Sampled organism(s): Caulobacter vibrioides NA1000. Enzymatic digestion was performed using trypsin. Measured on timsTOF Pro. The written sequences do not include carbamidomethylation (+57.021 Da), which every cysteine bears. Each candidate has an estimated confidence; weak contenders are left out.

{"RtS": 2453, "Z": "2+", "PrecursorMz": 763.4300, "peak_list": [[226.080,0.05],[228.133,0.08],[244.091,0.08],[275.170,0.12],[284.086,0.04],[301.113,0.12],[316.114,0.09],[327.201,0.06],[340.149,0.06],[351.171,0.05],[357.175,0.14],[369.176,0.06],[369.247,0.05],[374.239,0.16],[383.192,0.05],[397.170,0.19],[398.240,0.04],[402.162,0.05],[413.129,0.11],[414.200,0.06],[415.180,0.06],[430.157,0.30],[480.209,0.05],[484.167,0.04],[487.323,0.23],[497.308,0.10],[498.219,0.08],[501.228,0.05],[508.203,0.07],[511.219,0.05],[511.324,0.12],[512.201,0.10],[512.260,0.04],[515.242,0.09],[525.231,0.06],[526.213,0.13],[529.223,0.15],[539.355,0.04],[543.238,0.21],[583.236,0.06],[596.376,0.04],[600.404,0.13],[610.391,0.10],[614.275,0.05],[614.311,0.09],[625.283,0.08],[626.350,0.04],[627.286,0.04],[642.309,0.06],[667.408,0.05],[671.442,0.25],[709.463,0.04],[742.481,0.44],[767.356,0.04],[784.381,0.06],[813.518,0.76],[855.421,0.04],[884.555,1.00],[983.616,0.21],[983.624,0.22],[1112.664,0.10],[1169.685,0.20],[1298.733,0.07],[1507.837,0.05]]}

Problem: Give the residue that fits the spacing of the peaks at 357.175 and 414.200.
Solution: With a residue mass of 57.021, glycine (G) matches the gap of 57.025.

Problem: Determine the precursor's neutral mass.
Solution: First m/z − 1.00728, then × 2: 1524.845 Da.

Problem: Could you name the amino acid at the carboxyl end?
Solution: Lysine [K].

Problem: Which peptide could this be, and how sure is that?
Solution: INEGEVAAAALLVGAK
Probability correct: 99%

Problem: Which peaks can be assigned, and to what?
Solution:
884.555 → y10
813.518 → y9
742.481 → y8
430.157 → NEGE internal
671.442 → y7
487.323 → y5
983.624 → y11
543.238 → b5
1169.685 → y13
397.170 → b4-17
374.239 → y4
357.175 → b3
600.404 → y6
526.213 → b5-17
301.113 → NEG internal
275.170 → y3
1112.664 → y12
515.242 → a5
316.114 → EGE internal
614.311 → a6
625.283 → b6-17
244.091 → NE internal
228.133 → b2
1298.733 → y14
340.149 → b3-17
525.231 → b5-18
642.309 → b6
414.200 → b4
415.180 → EGEV internal
327.201 → AAAL internal
784.381 → b8
369.247 → AALL internal
226.080 → NE-18 internal
767.356 → b8-17
855.421 → b9

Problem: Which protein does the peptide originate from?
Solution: Surface protein (CCNA_00134, A0A0H3C2U8), residues 114 to 129.

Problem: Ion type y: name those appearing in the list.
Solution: y3, y4, y5, y6, y7, y8, y9, y10, y11, y12, y13 and y14.

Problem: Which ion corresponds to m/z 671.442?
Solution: Identity of m/z 671.442: y7 - the last 7 residues (ALLVGAK), charge 1+.

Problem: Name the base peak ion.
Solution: m/z 884.555, ion y10, the last 10 residues (AAAALLVGAK), charge 1+.